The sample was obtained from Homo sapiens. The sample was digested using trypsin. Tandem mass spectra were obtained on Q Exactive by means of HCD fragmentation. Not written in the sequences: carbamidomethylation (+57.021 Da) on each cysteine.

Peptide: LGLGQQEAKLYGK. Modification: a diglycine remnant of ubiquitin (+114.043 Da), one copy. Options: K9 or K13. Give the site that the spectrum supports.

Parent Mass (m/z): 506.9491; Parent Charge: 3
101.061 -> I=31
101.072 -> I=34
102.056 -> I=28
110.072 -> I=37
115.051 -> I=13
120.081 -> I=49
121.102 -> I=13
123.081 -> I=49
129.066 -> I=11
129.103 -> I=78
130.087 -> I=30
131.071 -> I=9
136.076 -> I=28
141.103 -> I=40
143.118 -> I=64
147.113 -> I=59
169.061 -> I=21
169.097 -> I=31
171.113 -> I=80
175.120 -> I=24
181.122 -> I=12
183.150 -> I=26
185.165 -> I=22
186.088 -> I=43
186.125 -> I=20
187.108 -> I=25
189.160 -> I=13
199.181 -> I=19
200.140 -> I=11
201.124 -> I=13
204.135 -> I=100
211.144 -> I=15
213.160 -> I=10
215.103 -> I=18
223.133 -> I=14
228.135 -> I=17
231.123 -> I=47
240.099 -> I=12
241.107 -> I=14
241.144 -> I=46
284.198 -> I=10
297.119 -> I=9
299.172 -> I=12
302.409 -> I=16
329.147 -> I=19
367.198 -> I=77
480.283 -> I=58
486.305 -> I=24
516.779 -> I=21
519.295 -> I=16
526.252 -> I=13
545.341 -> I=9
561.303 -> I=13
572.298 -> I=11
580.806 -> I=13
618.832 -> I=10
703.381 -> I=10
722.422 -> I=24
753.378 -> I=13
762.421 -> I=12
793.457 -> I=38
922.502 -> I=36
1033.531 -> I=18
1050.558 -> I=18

The modified site is K9, giving LGLGQQEAK[GG]LYGK. The fragment evidence, y1 at 147.113, y2 at 204.135 and y3 at 367.198, agrees with K9 but not with K13.

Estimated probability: 0.99
Peak annotations: 147.113 -> y1 | 204.135 -> y2 | 367.198 -> y3 | 480.283 -> y4 | 722.422 -> y5 | 793.457 -> y6 | 922.502 -> y7 | 1050.558 -> y8 | 703.381 -> y12^2 | 171.113 -> b2 | 284.198 -> b3 | 129.103 -> y1-H2O | 130.087 -> y1-NH3 | 186.125 -> y2-H2O | 187.108 -> y2-NH3 | 1033.531 -> y8-NH3 | 516.779 -> y8-H2O^2 | 580.806 -> y9-H2O^2 | 143.118 -> a2 | 186.088 -> GQ internal | 228.135 -> GLG internal | 299.172 -> LGQ internal | 329.147 -> QEA internal | 519.295 -> K[GG]LY internal | 101.072 -> Imm-Q | 102.056 -> Imm-E | 136.076 -> Imm-Y